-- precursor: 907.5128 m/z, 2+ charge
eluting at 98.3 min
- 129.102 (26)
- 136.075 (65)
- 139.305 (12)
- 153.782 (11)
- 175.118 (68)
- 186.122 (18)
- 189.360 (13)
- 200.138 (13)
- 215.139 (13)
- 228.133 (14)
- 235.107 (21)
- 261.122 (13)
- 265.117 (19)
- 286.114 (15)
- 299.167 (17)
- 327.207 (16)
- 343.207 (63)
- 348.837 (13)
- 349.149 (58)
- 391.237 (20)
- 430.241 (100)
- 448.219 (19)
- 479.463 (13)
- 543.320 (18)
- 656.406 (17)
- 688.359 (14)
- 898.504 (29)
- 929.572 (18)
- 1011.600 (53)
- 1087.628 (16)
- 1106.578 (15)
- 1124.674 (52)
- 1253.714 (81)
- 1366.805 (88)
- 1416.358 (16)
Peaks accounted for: y1 +R = 175.118, y3 +PA = 343.207, y4 +S = 430.241, y5 +I = 543.320, y6 +L = 656.406, y8 +NQ = 898.504, y9 +L = 1011.600, y10 +L = 1124.674, y11 +E = 1253.714, y12 +L = 1366.805, b2 +YA = 235.107, b3 +N = 349.149, b4 +V = 448.219, internal LN-CO = 200.138, internal LN = 228.133, Imm-Y = 136.075
Rank 1: YANVLELLNQLISPAR
Conf.: 99%
Next best: none found
Modified residues: none | Formula: C82H136N22O24 | Matched intensity: 72% | Bond coverage: 12 of 15 | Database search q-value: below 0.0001 | Source protein: Nuclear pore protein (PHATRDRAFT_47393, B7G383) | Residues: 646-661 | Protein's organism: Phaeodactylum tricornutum | Order taken from the database: Y1-A2, N9-Q10, P14-A15

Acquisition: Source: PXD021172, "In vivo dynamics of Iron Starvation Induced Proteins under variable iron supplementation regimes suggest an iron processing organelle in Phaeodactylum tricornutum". Sample source (organism): Phaeodactylum tricornutum. Conditions of this sample: material: cells. The proteins had been digested by trypsin. These spectra were measured on Q Exactive Plus.